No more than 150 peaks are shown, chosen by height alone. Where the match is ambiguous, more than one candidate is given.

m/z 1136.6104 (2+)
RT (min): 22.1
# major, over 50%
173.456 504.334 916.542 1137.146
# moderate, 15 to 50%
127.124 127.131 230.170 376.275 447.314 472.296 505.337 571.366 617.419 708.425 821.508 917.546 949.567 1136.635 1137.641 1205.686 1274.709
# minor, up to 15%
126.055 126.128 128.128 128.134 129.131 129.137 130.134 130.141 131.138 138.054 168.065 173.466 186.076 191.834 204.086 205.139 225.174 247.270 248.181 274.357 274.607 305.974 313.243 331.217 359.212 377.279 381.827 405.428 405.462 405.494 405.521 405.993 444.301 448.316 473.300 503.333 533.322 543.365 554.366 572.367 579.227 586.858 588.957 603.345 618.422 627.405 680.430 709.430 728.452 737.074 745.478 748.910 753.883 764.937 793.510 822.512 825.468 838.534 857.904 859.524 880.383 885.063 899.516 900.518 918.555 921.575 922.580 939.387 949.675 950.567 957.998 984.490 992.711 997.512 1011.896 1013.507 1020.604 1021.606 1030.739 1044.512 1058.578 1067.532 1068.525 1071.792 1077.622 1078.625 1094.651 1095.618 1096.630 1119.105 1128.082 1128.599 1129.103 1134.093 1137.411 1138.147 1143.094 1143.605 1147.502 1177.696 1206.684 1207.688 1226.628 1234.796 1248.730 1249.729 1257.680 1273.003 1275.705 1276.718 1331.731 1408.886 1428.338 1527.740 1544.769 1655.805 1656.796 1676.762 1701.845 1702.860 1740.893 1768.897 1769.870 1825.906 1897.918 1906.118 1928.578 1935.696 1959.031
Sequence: (tmt)-EIVHIQAGQC(triox)GNQIGAK(tmt) (possible) or (tmt)-EIVHLQAGQC(triox)GNQIGAK(tmt) (possible)
Measured neutral mass: 2271.206 Da
Peak labels under the best match: 126.128 reporter ion, 127.124 reporter ion, 127.131 reporter ion, 128.128 reporter ion, 128.134 reporter ion, 129.131 reporter ion, 129.137 reporter ion, 130.134 reporter ion, 130.141 reporter ion, 131.138 reporter ion, 230.170 whole tag, 331.217 a1, 359.212 b1, 376.275 y1, 377.279 y1 isotope, 444.301 a2, 447.314 y2, 448.316 y2 isotope, 472.296 b2, 473.300 b2 isotope, 504.334 y3, 505.337 y3 isotope, 543.365 a3, 571.366 b3, 572.367 b3 isotope, 603.345 b9++, 617.419 y4, 618.422 y4 isotope, 680.430 a4, 708.425 b4, 709.430 b4 isotope, 728.452 y5-NH3, 745.478 y5, 793.510 a5, 821.508 b5, 822.512 b5 isotope, 859.524 y6, 899.516 y7-NH3, 900.518 y7-NH3 isotope, 916.542 y7, 917.546 y7 isotope, 918.555 y7 2nd isotope, 921.575 a6, 922.580 a6 isotope, 949.567 b6, 950.567 b6 isotope, 1020.604 b7, 1021.606 b7 isotope, 1067.532 y8, 1077.622 b8, 1078.625 b8 isotope, 1177.696 a9, 1205.686 b9, 1206.684 b9 isotope, 1207.688 b9 2nd isotope, 1527.740 b12, 1655.805 b13, 1656.796 b13 isotope, 1701.845 y14, 1702.860 y14 isotope, 1740.893 a14, 1768.897 b14, 1825.906 b15

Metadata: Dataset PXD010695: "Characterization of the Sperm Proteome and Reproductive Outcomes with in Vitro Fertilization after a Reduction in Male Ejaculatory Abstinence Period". Derived from Homo sapiens. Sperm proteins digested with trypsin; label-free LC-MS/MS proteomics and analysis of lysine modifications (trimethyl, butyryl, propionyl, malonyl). Conditions of this sample: material: sperm from semen; clinical group: normal. Digestion was done with trypsin. MS/MS on Orbitrap Fusion, fragmentation by HCD.